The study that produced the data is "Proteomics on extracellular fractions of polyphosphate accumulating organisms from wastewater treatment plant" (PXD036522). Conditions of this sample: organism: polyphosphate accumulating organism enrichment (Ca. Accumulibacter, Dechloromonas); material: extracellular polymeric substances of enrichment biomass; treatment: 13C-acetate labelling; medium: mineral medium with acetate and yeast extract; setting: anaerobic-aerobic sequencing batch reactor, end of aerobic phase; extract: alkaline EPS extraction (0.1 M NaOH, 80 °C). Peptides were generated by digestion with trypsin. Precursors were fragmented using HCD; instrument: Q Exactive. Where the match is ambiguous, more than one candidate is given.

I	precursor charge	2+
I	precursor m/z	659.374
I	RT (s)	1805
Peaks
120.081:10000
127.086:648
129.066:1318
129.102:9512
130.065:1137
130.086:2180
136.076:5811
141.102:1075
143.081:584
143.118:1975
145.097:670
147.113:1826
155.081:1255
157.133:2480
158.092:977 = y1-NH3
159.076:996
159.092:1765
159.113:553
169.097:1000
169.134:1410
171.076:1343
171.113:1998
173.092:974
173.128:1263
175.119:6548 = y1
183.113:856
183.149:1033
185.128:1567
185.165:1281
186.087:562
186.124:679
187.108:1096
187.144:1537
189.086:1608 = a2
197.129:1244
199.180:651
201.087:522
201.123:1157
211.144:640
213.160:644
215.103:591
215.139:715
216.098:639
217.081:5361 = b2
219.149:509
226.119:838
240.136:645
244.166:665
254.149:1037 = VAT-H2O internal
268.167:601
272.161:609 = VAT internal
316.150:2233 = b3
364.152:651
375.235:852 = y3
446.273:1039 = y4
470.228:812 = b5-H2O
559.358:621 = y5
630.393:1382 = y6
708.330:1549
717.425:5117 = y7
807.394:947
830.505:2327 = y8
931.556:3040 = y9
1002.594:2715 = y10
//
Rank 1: TDVATISALATVR - confident
Mods: none
Elemental formula: C56H100N16O20
Matched intensity: 33%
Backbone bonds with an ion: 10 of 12
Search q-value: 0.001
Precursor neutral mass: 1316.733 Da
Stretches of unproven order: T1-D2, T11-V12